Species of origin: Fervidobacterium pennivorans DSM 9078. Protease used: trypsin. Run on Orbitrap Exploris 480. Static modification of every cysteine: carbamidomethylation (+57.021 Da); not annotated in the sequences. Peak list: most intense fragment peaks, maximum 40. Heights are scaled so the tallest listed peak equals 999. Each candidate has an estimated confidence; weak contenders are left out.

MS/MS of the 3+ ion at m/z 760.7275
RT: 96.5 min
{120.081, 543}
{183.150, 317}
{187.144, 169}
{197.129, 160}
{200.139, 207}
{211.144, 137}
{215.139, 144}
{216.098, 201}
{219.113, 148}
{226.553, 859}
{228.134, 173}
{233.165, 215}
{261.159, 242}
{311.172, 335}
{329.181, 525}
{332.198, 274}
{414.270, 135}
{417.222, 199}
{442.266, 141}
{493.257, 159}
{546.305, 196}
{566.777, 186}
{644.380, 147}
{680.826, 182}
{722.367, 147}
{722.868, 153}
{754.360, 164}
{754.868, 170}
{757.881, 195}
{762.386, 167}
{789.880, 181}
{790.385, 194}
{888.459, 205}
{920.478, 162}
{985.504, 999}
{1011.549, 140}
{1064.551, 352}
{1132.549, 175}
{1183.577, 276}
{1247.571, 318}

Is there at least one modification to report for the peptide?
Yes. The peptide carries the following: oxidation on M11.

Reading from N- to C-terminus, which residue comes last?
Arginine (R).

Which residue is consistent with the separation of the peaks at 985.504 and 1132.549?
Gap 147.045: methionine (M) with oxidation, residue mass 147.035.

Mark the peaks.
417.222 y4+; 644.380 y6+; 888.459 y8+; 985.504 y9+; 493.257 y9++; 1132.549 y10+; 566.777 y10++; 1247.571 y11+; 680.826 y12++; 754.360 y13++; 789.880 y14++; 215.139 b2+; 329.181 b3+; 442.266 b4+; 1183.577 y11-CH4SO+; 722.367 y13-CH4SO++; 757.881 y14-CH4SO++; 197.129 b2-H2O+; 311.172 b3-H2O+; 187.144 a2+; 414.270 a4+; 200.139 int. NL-CO; 216.098 int. TN; 219.113 int. AF; 228.134 int. NL; 233.165 int. LF-CO; 261.159 int. LF; 332.198 int. FLA; 120.081 imm(F); 722.868 y13-CH4SO++ 13C; 754.868 y13++ 13C; 790.385 y14++ 13C

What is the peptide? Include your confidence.
1. ITNLFLAFIDM(+15.99)PEDVKGNAR: 99%

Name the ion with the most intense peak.
It is y9+ at m/z 985.504: the last 9 residues (PEDVKGNAR), charge 1+.